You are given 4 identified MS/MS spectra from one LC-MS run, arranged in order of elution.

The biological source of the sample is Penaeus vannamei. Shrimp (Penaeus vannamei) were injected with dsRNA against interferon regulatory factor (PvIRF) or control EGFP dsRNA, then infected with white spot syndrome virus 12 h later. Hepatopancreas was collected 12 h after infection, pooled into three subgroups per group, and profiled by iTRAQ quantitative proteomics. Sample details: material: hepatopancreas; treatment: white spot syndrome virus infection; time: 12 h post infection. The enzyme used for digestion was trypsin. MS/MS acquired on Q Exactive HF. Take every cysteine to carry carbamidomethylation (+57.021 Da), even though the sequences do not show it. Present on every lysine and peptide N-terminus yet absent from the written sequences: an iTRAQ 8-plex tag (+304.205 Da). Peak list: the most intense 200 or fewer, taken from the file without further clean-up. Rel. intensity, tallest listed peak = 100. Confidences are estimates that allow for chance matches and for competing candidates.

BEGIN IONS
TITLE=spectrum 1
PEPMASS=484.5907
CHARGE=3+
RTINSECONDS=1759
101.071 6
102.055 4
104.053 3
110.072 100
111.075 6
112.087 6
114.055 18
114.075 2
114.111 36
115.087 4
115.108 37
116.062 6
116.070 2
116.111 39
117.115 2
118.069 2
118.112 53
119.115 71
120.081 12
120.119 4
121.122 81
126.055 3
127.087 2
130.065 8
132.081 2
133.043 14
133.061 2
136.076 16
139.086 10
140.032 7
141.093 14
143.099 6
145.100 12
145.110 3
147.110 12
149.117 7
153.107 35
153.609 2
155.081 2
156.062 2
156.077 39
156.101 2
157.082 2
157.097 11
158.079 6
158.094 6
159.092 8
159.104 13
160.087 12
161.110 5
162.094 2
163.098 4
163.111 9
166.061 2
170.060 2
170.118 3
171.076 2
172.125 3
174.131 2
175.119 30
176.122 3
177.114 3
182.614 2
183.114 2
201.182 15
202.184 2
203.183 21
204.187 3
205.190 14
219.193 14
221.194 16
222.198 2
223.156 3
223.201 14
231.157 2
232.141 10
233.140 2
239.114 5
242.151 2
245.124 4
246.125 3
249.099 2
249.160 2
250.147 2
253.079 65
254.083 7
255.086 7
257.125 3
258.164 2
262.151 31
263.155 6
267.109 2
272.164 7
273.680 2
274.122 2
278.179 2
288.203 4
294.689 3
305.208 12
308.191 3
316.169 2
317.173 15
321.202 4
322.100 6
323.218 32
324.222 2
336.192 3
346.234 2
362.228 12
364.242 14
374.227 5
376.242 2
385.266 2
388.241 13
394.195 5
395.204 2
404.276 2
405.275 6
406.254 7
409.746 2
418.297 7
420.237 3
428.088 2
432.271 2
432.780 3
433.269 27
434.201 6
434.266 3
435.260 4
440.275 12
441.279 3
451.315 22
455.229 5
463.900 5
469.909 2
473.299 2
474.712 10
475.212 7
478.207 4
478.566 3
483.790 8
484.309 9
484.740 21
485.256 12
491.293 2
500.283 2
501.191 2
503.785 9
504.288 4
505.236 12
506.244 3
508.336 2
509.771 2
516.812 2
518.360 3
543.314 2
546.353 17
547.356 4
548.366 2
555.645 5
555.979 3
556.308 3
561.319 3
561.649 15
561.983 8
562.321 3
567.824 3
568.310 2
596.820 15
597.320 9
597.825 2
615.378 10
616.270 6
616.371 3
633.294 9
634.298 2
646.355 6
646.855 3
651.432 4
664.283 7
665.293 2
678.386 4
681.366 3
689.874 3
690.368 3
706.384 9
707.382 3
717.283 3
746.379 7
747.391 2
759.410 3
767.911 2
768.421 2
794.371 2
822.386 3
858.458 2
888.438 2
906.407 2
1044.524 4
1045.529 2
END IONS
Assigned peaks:
y1+ +R	175.12
y2+ +S	262.15
y4+ +GD	434.20
y5+ +A	505.24
y6+ +Q	633.29
y7+ +L	746.38
y8+ +C	906.41
b1+ +G	362.23
b2+ +A	433.27
b3+ +L	546.35
b4+ +C	706.38
y1-NH3+	158.09
y2-NH3+	245.12
y6-NH3+	616.27
a2+	405.28
a3+	518.36
a4+	678.39
imm Q	101.07
imm R-NH3	112.09
imm C(cam)	133.04
tag reporter	114.11
tag reporter	115.11
tag reporter	116.11
tag reporter	117.12
tag reporter	118.11
tag reporter	119.12
tag reporter	120.12
tag reporter	121.12
y1+ isotope	176.12
y2+ isotope	263.16
y5+ isotope	506.24
b3+ isotope	547.36
y6+ isotope	634.30
b4+ isotope	707.38
Peptide: GALCLQAGDSR
Certainty: 99%
Mods: only the fixed ones; Share of listed intensity explained: 33%; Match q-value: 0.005; Taxon: Penaeus vannamei; Order not shown by the fragments: G8-D9

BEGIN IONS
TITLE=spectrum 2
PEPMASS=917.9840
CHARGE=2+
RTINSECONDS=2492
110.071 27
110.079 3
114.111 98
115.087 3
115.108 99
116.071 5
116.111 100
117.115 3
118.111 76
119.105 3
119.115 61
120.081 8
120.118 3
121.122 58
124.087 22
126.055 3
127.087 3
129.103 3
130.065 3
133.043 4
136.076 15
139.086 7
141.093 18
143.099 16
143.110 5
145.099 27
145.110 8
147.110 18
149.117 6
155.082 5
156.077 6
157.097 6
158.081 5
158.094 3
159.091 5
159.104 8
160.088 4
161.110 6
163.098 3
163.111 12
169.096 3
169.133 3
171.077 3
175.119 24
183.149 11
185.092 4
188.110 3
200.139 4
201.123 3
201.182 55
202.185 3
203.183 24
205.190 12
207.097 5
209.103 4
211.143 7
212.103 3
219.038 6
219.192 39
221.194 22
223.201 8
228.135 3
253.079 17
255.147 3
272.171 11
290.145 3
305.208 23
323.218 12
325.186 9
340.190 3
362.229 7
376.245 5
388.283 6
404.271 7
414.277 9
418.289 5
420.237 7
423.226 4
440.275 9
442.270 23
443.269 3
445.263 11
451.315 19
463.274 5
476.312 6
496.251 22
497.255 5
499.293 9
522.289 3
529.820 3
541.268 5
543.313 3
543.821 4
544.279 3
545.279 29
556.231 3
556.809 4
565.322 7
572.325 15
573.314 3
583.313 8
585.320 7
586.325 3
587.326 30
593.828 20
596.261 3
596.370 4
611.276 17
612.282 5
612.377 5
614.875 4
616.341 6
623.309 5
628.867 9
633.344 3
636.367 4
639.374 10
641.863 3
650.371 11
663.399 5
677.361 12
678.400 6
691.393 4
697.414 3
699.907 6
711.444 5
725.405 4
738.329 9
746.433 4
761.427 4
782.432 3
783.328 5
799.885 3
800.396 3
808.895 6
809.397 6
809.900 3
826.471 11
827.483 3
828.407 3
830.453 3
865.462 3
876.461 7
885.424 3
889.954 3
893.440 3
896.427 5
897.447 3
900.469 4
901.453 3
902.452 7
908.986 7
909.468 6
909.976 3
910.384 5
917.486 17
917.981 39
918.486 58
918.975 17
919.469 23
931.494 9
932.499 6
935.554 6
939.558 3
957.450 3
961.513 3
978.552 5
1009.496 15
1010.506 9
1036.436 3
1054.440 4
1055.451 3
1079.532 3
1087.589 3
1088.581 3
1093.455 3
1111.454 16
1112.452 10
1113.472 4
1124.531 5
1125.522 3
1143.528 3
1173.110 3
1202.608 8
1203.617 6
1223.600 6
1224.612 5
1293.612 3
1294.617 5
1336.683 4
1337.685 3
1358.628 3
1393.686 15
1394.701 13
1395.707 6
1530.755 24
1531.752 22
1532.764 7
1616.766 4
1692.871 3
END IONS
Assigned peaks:
y1+ +R	175.12
y4+ +TYG	496.25
y5+ +D	611.28
y7+ +GD	783.33
y9+ +II	1009.50
y10+ +D	1124.53
y11+ +V	1223.60
y12+ +I	1336.68
y13+ +G	1393.69
b1+ +H	442.27
b2+ +G	499.29
b3+ +I	612.38
b4+ +V	711.44
b5+ +D	826.47
b6+ +I	939.56
y1-NH3+	158.09
a1+	414.28
parent-H2O++	908.99
parent-NH3++	909.47
parent++	917.98
imm H	110.07
imm Y	136.08
tag reporter	114.11
tag reporter	115.11
tag reporter	116.11
tag reporter	117.12
tag reporter	118.11
tag reporter	119.11
tag reporter	119.12
tag reporter	120.12
tag reporter	121.12
y4+ isotope	497.26
y5+ isotope	612.28
parent-NH3++ isotope	909.98
parent++ isotope	918.49
y9+ isotope	1010.51
y11+ isotope	1224.61
y12+ isotope	1337.69
y13+ isotope	1394.70
y13+ 2nd isotope	1395.71
Peptide: HGIVDIIGDDTYGR
Certainty: 99%
Mods: only the fixed ones; Share of listed intensity explained: 42%; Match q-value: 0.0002; Taxon: Penaeus vannamei; Order not shown by the fragments: G8-D9, T11-G13

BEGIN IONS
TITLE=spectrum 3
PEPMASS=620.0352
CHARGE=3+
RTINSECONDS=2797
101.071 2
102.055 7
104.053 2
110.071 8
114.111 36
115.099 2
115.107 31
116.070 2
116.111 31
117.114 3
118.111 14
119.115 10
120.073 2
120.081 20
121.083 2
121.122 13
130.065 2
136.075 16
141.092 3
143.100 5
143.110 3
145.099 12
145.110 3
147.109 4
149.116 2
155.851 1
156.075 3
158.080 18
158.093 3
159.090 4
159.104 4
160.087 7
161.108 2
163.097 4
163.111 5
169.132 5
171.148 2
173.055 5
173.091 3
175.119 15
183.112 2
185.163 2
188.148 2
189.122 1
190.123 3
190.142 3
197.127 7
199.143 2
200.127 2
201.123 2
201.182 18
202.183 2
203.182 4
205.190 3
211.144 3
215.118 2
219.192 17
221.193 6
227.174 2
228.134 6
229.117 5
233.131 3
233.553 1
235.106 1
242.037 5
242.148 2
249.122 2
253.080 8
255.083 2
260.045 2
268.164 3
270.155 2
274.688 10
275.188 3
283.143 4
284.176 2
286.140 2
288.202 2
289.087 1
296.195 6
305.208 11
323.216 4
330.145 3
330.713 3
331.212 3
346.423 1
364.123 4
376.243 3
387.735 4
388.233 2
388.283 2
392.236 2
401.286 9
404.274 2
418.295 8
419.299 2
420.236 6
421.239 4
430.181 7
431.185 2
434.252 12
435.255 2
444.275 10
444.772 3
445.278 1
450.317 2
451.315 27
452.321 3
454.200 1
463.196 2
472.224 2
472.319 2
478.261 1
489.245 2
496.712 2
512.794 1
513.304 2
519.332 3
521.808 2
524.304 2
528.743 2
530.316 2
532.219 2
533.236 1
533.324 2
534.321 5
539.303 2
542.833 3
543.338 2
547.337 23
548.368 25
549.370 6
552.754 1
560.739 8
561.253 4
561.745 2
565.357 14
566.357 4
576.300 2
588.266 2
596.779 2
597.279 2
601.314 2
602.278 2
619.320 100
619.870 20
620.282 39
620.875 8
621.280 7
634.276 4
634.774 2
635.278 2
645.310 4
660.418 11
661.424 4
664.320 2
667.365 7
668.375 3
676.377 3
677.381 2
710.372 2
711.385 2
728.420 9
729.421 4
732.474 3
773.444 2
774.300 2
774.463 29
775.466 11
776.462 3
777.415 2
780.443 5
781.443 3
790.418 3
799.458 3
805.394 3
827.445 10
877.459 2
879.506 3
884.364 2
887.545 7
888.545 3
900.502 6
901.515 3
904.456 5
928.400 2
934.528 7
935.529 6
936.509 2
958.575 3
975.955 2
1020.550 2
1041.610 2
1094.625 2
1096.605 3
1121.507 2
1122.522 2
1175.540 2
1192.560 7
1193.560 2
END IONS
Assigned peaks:
y1+ +K	451.32
y2+ +N	565.36
y3+ +Y	728.42
y4+ +A	799.46
y5+ +T	900.50
b1+ +E	434.25
b2+ +I	547.34
b3+ +L	660.42
b4+ +N	774.46
b5+ +L	887.55
b6+ +A	958.58
y4-H2O+	781.44
b7-H2O+	1041.61
imm E	102.06
imm Y	136.08
tag ion	305.21
tag reporter	114.11
tag reporter	115.11
tag reporter	116.11
tag reporter	117.11
tag reporter	118.11
tag reporter	119.12
tag reporter	121.12
b1+ isotope	435.26
y1+ isotope	452.32
y2+ isotope	566.36
b3+ isotope	661.42
y3+ isotope	729.42
b4+ isotope	775.47
b4+ 2nd isotope	776.46
b5+ isotope	888.55
Peptide: EILNLATAYNK
Certainty: 99%
Mods: only the fixed ones; Share of listed intensity explained: 31%; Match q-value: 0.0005; Taxon: Penaeus vannamei; Order not shown by the fragments: none

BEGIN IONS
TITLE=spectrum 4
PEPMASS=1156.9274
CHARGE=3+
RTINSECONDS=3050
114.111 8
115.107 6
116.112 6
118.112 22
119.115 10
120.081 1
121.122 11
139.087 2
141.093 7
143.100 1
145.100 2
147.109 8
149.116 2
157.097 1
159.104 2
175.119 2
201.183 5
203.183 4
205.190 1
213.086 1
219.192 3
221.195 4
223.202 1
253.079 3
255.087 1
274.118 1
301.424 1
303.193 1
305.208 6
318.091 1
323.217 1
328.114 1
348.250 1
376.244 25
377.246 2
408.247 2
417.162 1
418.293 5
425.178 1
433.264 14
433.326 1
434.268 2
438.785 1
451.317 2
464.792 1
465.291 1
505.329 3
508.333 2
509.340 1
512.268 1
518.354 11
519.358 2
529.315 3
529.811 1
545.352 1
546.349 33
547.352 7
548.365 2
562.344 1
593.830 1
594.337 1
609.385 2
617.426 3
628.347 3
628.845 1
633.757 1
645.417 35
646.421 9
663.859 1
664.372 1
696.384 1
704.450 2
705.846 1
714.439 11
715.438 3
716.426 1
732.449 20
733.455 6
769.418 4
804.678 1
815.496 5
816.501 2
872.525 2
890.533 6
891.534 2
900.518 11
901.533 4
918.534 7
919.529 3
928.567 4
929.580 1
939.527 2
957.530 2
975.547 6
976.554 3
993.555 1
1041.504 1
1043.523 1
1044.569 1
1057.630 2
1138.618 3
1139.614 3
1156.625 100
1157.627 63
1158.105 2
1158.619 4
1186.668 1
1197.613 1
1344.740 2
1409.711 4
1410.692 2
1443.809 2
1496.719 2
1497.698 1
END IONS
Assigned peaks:
y1+ +K	451.32
y2+ +G	508.33
y3+ +T	609.39
y4+ +C	769.42
y6+ +GI	939.53
y8+ +EE	1197.61
y10+ +PD	1409.71
y11+ +S	1496.72
b1+ +L	418.29
b2+ +S	505.33
b4+ +PN	716.43
b5+ +V	815.50
b6+ +L	928.57
b7+ +E	1057.63
b8+ +E	1186.67
b10+ +SA	1344.74
b11+ +V	1443.81
tag reporter	114.11
tag reporter	115.11
tag reporter	116.11
tag reporter	118.11
tag reporter	119.12
tag reporter	121.12
y2+ isotope	509.34
b5+ isotope	816.50
Peptide: LSPNVLEESAVSDDVLSPDEEGICTGK
Certainty: 90%
Mods: only the fixed ones; Share of listed intensity explained: 18%; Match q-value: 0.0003; Taxon: Penaeus vannamei; Order not shown by the fragments: P3-N4, S9-A10, S12-L16, P18-D19, G22-I23